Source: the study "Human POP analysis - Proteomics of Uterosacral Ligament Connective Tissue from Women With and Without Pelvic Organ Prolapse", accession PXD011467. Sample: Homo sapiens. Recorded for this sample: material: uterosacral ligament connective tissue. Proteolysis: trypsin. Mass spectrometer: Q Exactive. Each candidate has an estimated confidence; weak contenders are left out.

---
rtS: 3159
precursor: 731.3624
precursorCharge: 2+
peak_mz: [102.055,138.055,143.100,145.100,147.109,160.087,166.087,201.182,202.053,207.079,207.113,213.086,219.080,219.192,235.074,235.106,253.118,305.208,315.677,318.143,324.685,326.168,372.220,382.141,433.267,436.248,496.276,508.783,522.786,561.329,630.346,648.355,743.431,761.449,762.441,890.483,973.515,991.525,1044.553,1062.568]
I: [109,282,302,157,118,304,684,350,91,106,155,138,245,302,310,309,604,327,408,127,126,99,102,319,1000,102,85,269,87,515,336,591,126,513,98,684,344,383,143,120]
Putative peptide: [iTRAQ8plex]-QQSLETAM[Oxidation]SF
Chance of being right: 0.99
Elemental formula: C55[13C]7H100N15[15N]O22S
Theoretical neutral mass: 1460.7124 Da
Precursor mass error: -1.5 ppm
Bonds covered: 9 of 9
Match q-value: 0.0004
Organism: Homo sapiens
Marked peaks: 102.06 -> Imm-E, 166.09 -> y(1)+, 207.08 -> internal-M[Oxidation]S-CO, 219.08 -> internal-AM[Oxidation], 235.07 -> internal-M[Oxidation]S, 235.11 -> y(2)-H2O+, 253.12 -> y(2)+, 305.21 -> tag ion, 382.14 -> y(3)-H2O+, 433.27 -> b(1)+, 561.33 -> b(2)+, 630.35 -> b(3)-H2O+, 648.36 -> b(3)+, 743.43 -> b(4)-H2O+, 761.45 -> b(4)+, 890.48 -> b(5)+, 973.52 -> b(6)-H2O+, 991.53 -> b(6)+, 1044.55 -> b(7)-H2O+, 1062.57 -> b(7)+